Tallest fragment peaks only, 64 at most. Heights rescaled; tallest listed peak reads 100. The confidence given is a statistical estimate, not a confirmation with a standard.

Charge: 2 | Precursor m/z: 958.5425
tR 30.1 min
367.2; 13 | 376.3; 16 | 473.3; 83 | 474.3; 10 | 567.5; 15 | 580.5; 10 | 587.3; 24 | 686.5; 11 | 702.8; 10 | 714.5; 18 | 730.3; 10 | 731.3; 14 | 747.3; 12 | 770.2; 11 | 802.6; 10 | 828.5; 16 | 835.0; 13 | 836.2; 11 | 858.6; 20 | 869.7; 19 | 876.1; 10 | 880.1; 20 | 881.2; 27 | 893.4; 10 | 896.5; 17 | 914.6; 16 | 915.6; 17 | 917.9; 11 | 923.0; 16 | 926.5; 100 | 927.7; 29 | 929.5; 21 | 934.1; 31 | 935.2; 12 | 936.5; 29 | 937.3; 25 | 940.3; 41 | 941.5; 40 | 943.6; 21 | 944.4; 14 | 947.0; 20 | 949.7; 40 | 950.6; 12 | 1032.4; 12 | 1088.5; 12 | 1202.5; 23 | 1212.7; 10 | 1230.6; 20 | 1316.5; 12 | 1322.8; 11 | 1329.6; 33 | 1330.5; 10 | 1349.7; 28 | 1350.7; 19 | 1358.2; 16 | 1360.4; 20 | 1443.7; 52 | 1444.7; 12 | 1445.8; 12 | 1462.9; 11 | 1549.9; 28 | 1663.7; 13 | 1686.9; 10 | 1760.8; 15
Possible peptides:
1) [TMT6plex]-HSLFNTETAVNPK[TMT6plex] | 99%
Calculated mass: 1915.0569 Da
Mass error: +7.1 ppm
Matched intensity: 40%
Bonds covered: 12 of 12
From protein: NHS-like protein 2 (Nhsl2, B1AXH1)
Organism: Mus musculus
Fragment assignments: 473.3 -> y2, 1443.7 -> b11, 949.7 -> precursor-18(2+), 1329.6 -> b10, 1549.9 -> y12, 1349.7 -> y10, 587.3 -> y3, 929.5 -> b6, 858.6 -> y6, 1230.6 -> b9, 1350.7 -> y10 M+1, 714.5 -> b4, 828.5 -> b5, 376.3 -> y1, 567.5 -> b3, 367.2 -> b1, 1088.5 -> y8, 1444.7 -> b11 M+1, 686.5 -> y4, 1462.9 -> y11, 1330.5 -> b10 M+1, 580.5 -> b8(2+), 474.3 -> y2 M+1

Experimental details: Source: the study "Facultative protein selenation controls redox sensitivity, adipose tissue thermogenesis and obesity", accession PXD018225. The sample comes from Mus musculus. Proteins were proteolysed with trypsin. Fragmentation was carried out by CID, with LTQ Orbitrap Velos as the instrument. Expect fragment mass errors of up to 0.5 m/z.